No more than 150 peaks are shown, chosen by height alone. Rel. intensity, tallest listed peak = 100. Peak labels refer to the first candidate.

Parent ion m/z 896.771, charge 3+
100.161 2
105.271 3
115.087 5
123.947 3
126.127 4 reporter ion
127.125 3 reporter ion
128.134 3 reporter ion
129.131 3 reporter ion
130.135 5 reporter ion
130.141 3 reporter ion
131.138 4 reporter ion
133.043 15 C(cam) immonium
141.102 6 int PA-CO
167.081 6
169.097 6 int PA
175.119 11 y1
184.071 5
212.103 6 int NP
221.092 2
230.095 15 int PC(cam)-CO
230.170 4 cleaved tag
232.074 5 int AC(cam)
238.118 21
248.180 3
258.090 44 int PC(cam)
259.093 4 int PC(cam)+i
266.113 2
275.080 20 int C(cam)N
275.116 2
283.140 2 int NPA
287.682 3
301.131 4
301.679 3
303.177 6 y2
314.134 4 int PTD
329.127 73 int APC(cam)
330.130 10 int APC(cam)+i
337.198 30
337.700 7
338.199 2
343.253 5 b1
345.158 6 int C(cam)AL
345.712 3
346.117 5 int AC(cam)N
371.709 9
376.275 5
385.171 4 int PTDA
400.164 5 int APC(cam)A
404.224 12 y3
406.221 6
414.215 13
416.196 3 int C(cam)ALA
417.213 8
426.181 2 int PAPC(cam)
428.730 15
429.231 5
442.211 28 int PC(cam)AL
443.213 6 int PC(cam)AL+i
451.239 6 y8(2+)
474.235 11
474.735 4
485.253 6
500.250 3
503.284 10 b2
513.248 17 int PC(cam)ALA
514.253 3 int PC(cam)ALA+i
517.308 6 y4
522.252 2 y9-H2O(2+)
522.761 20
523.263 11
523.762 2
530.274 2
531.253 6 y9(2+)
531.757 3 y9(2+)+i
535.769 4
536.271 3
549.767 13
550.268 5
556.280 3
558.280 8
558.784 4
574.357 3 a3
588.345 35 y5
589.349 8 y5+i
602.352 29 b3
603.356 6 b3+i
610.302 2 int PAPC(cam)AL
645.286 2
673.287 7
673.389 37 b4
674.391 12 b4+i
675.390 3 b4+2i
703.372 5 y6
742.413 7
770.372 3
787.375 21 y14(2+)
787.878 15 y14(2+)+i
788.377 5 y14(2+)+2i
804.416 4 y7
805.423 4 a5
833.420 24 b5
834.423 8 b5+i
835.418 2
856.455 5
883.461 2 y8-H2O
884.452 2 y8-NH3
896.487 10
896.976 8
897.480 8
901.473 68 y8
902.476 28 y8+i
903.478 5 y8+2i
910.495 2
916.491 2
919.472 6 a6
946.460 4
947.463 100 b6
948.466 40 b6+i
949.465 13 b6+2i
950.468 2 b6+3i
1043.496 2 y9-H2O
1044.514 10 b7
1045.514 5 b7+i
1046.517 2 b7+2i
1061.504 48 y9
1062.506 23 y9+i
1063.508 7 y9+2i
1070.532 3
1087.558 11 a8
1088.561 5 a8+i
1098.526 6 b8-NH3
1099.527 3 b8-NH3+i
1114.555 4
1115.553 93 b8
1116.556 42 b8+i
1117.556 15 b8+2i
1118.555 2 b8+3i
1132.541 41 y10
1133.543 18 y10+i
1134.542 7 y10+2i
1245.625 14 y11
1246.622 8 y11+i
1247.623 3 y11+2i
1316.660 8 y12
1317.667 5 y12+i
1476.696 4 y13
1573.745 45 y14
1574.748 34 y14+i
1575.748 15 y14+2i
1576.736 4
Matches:
* (tmt)-LC(cam)VAC(cam)NPAPC(cam)ALAC(cam)PTDALTQR, 0.99
PTMs: a TMT 6/10/11-plex tag on the N-terminus, carbamidomethylation on C2, carbamidomethylation on C5, carbamidomethylation on C10 and carbamidomethylation on C14
Calculated mass: 2687.2855 Da
Intensity explained: 80%
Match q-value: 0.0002
Source protein: (Fe-S)-binding protein (DQK91_14020, A0A6P1ZIH3)
Species: Oceanidesulfovibrio marinus
Observed mass: 2687.291 Da
Residues the ladder does not order: none

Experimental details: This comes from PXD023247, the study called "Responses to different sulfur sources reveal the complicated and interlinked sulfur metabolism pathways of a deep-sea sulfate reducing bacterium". The sample analysed here came from Oceanidesulfovibrio marinus. Conditions of this sample: run type: fraction series; strain: CS1; material: cells. The digesting enzyme was trypsin. Precursors were fragmented using HCD; instrument: Q Exactive Plus.